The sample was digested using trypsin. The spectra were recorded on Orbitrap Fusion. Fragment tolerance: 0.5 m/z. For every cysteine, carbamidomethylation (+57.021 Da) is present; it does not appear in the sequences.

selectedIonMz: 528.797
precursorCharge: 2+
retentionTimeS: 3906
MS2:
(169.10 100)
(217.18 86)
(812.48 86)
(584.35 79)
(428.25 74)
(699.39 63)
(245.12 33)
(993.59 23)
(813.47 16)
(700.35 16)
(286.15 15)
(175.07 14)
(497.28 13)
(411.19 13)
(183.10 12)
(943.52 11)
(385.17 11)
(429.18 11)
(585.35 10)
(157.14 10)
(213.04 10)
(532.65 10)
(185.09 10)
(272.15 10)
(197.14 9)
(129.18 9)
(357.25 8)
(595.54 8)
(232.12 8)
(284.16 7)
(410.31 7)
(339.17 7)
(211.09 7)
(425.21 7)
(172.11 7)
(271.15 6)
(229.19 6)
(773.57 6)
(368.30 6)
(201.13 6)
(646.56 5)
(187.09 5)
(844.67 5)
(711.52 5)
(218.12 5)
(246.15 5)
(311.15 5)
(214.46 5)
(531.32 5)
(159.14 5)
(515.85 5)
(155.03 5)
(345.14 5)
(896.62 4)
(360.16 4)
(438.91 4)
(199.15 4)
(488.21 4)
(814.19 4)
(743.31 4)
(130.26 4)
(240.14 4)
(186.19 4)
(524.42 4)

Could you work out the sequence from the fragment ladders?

Charge 2+ and m/z 528.797 put the neutral mass of the precursor at 1055.579 Da.

Take water plus a proton (19.018) as the start and read the y series from the C-terminus:
y1 175.07: +156.05 = R
y2 232.12: +57.05 = G
y4 428.25: +196.13 = a gap (could be P + V, in either order)
y? 584.35: +156.10 = a gap (could be R, or G + V, in either order)
y? 699.39: +115.04 = D
y? 812.48: +113.09 = L/I
y? 943.52: +131.04 = M
Taking the last y ion from MH+ leaves 113.07 = L/I

So far the sequence reads LMLD[gap 156.10][gap 196.13]GR, with masses in place of the unread parts. Each L may be isoleucine.

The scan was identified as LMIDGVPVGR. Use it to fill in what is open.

Gap 156.10 -> GV (156.090)
Gap 196.13 -> PV (196.121)
Its calculated mass is 1055.580 Da, and the precursor gives 1055.579.

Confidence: confident
Peak assignments: 157.14 y1-H2O+, 175.07 y1+, 217.18 a2+, 232.12 y2+, 245.12 b2+, 410.31 y4-H2O+, 411.19 y4-NH3+, 428.25 y4+, 429.18 y4+ isotope, 584.35 y6+, 585.35 y6+ isotope, 699.39 y7+, 700.35 y7+ isotope, 812.48 y8+, 813.47 y8+ isotope, 943.52 y9+